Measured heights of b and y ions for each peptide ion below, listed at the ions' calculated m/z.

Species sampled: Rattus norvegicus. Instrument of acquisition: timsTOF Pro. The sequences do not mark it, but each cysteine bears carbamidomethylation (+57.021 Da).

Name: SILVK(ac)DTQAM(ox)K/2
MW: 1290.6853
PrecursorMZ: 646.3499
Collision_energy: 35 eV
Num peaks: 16
201.123 13 b2
294.148 10 y2
314.207 18 b3
365.185 14 y3
413.276 31 b4
493.244 4 y4
583.381 22 b5
594.292 14 y5
698.408 11 b6
709.319 70 y6
799.456 17 b7
879.424 100 y7
927.515 11 b8
978.492 17 y8
998.552 11 b9
1091.577 6 y9

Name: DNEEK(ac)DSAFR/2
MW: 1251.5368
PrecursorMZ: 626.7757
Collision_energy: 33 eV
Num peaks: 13
230.077 57 b2
322.187 63 y2
359.120 52 b3
393.224 37 y3
480.257 100 y4
488.162 31 b4
595.283 85 y5
658.268 30 b5
765.389 78 y6
773.295 16 b6
894.432 80 y7
931.364 13 b8
1023.474 33 y8

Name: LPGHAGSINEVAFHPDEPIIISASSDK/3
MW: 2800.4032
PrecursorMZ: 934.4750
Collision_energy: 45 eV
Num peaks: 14
262.140 100 y2
476.262 60 b5
533.283 95 b6
573.799 95 b12(2+)
594.273 83 y6
647.333 30 b13(2+)
686.354 79 y13(2+)
715.862 57 b14(2+)
828.417 60 y15(2+)
934.950 72 b18(2+)
1030.578 60 y10
1146.590 43 b12
1199.100 100 y23(2+)
1371.700 26 y13

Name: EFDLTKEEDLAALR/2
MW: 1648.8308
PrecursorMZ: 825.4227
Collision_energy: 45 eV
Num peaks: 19
277.118 66 b2
288.203 25 y2
359.240 98 y3
392.145 47 b3
430.277 47 y4
505.229 91 b4
543.361 36 y5
606.277 57 b5
658.388 67 y6
787.431 72 y7
863.415 15 b7
916.473 100 y8
992.457 35 b8
1044.568 60 y9
1107.484 41 b9
1145.616 50 y10
1258.700 48 y11
1291.605 51 b11
1373.727 36 y12